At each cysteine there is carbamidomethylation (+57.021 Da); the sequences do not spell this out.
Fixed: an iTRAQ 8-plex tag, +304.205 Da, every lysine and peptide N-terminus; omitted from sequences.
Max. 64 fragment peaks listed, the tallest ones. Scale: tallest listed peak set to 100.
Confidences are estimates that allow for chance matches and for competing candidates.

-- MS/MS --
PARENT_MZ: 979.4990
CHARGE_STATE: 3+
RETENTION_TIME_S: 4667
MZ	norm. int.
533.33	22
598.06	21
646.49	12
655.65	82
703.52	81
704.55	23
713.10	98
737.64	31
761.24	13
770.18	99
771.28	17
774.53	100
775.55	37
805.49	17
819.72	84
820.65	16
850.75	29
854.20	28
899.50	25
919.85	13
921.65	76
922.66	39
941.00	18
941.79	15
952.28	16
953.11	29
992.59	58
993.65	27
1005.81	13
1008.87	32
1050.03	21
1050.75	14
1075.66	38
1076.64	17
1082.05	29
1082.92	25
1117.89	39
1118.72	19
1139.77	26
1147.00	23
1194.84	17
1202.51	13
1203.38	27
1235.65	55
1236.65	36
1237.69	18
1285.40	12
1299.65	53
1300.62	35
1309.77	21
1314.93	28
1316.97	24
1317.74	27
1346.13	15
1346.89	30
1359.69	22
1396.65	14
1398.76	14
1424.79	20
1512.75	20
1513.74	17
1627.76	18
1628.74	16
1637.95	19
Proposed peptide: KICALDDNVCM[Oxidation]AFAGLTADAR, 0.99
Modifications: oxidation on M11; Chemical formula: C110[13C]14H206N34[15N]2O39S3; Precursor error: -2.2 ppm; Intensity explained: 67%; Measured neutral mass: 2935.475 Da; Order not fixed by the main ion series: C3-L5, T17-R21
Peak annotations:
- 533.33: y5
- 598.06: b5^2
- 646.49: y6
- 655.65: b6^2
- 703.52: y7
- 704.55: y7 isotope
- 713.10: b7^2
- 737.64: b1
- 770.18: b8^2
- 774.53: y8
- 775.55: y8 isotope
- 805.49: y15-H2O^2
- 819.72: b9^2
- 850.75: b2
- 899.50: b10^2
- 921.65: y9
- 922.66: y9 isotope
- 992.59: y10
- 993.65: y10 isotope
- 1008.87: b12^2
- 1082.05: b13^2
- 1117.89: b14^2
- 1139.77: y11
- 1194.84: b5
- 1299.65: y12
- 1300.62: y12 isotope
- 1309.77: b6
- 1398.76: y13
- 1424.79: b7
- 1512.75: y14
- 1513.74: y14 isotope
- 1627.76: y15
- 1628.74: y15 isotope
- 1637.95: b9

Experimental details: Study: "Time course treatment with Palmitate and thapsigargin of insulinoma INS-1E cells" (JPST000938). Species: Rattus rattus. Sample details: material: INS-1E insulinoma cells; strain: INS-1E. Protein digestion was performed with trypsin. Acquisition: CID on LTQ Orbitrap Velos. Fragments were measured at unit resolution, so match them within 0.5 m/z.